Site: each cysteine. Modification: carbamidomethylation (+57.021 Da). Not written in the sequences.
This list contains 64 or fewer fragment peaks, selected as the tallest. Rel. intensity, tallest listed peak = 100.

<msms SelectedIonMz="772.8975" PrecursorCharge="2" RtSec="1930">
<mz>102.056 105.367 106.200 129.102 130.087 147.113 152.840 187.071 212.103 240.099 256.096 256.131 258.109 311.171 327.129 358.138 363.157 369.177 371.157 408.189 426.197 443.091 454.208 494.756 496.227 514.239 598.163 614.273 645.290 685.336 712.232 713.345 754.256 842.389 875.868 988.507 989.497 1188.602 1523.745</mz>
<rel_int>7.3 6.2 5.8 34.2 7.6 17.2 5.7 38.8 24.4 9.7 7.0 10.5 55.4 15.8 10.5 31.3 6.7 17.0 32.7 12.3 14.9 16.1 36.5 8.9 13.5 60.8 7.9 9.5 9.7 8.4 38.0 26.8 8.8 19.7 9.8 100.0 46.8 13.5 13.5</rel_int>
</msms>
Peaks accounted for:
ion	m/z
y1	147.113
y9	988.507
y9 2+	494.756
y11	1188.602
b2	187.071
b3	258.109
y1-H2O	129.102
y1-NH3	130.087
b3-H2O	240.099
b5-H2O	426.197
a1	102.056
int. PSA	256.131
int. PSAD	371.157
Peptide call: EGAVSLPSADKDVEK (90%)
Precursor error: +4.8 ppm; Bonds covered: 5 of 14; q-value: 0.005; Protein: BMP family ABC transporter substrate-binding protein (FUT82_12460, A0AAE6M7N3); Precursor neutral mass: 1543.780 Da; Residues the ladder does not order: E1-G2, S5-L6, P7-E14

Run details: Sample details: material: cell pellet. Proteins were digested with trypsin. Data acquired on Q Exactive.